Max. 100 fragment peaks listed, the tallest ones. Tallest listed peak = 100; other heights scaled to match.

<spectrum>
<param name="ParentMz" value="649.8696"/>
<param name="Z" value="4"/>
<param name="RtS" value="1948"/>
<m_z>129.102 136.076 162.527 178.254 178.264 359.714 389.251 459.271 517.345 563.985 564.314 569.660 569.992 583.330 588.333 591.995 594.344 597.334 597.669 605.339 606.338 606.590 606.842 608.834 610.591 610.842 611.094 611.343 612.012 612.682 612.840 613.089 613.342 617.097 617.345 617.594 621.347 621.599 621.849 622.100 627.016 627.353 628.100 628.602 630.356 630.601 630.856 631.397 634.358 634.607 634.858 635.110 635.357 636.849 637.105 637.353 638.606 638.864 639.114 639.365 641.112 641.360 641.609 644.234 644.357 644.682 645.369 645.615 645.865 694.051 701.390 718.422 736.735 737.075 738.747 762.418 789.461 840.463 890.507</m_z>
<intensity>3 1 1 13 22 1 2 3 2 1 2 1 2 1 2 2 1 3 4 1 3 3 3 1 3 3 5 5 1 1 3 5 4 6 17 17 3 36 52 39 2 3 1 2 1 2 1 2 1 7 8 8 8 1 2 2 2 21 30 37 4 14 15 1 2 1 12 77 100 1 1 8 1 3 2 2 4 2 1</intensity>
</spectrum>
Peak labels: y3 +TRL (389.251), y4 +K (517.345), y5 +N (631.397), y6 +S (718.422), y6^2+ (359.714), y7 +A (789.461), y8 +T (890.507), y13^2+ (762.418), y14^2+ +R (840.463), y15^3+ +R (612.682), b7^2+ (459.271), b13^3+ (569.660), b15^3+ +TA (627.016), b17^3+ +SN (694.051), b18^3+ +K (736.735), y6-NH3 (701.390), p-H2O^4+ (645.369), p-NH3^4+ (645.615), imm. Y (136.076), b13^3+ 13C (569.992), b15^3+ 13C (627.353), p-NH3^4+ 13C (645.865), b18^3+ 13C (737.075)
Ranked matches: {"VQRLTYRRRLSYNTASNKTRL": "90%"}
Precursor error: +0.9 ppm
Explained intensity: 34%
Protein's organism: Homo sapiens
Measured neutral mass: 2595.449 Da

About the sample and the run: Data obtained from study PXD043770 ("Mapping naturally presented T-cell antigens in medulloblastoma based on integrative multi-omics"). The sample material stems from Homo sapiens. Recorded for this sample: material: brain tumor tissue; clinical group: medulloblastoma; extract: HLA class II immunoprecipitation (Tü39 and L243). Protease digestion: not performed. Run on Orbitrap Fusion Lumos, fragmented with HCD.